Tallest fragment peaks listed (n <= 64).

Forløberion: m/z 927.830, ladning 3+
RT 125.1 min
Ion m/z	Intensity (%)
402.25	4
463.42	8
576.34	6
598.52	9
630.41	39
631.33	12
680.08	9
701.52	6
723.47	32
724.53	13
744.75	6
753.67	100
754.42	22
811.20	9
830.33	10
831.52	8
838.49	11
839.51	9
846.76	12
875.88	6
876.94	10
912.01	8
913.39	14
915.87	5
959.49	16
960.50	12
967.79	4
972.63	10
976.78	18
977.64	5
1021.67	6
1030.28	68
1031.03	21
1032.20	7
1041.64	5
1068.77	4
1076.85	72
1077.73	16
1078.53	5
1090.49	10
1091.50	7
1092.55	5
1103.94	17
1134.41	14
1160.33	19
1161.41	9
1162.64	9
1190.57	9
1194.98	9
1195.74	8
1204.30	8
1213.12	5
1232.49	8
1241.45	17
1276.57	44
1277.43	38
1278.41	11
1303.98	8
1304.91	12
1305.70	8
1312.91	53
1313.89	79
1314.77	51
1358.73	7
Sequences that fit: {"(tmt)-ATLDAEEMADFYK(tmt)DFLSK(tmt)": 0.99}
Modified residues: a TMT 6/10/11-plex tag on the N-terminus, a TMT 6/10/11-plex tag on K13 and a TMT 6/10/11-plex tag on K18 | Elemental formula: C118[13C]12H200N23[15N]3O38S | Organism: Mus musculus | Precursor neutral mass: 2780.468 Da | Residues the ladder does not order: S17-K18
Ion assignments:
463.42 y2 +SK(tmt)
576.34 y3 +L
723.47 y4 +F
838.49 y5 +D
598.52 y6²⁺ +K(tmt)
1358.73 y7 +Y
680.08 y7²⁺
753.67 y8²⁺ +F
811.20 y9²⁺ +D
846.76 y10²⁺ +A
912.01 y11²⁺ +M
976.78 y12²⁺ +E
1076.85 y14²⁺ +AE
1134.41 y15²⁺ +D
1190.57 y16²⁺ +L
1241.45 y17²⁺ +T
402.25 b2 +(tmt)-AT
630.41 b4 +LD
701.52 b5 +A
830.33 b6 +E
959.49 b7 +E
1090.49 b8 +M
1276.57 b10 +AD
972.63 b13²⁺ +FYK(tmt)
1030.28 b14²⁺ +D
1103.94 b15²⁺ +F
1160.33 b16²⁺ +L
631.33 b4 13C
724.53 y4 13C
960.50 b7 13C
1091.50 b8 13C
1277.43 b10 13C

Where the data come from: Sample from Mus musculus. Proteolysis: trypsin. Instrument and fragmentation method: LTQ Orbitrap Velos, CID. Fragment tolerance: 0.5 m/z.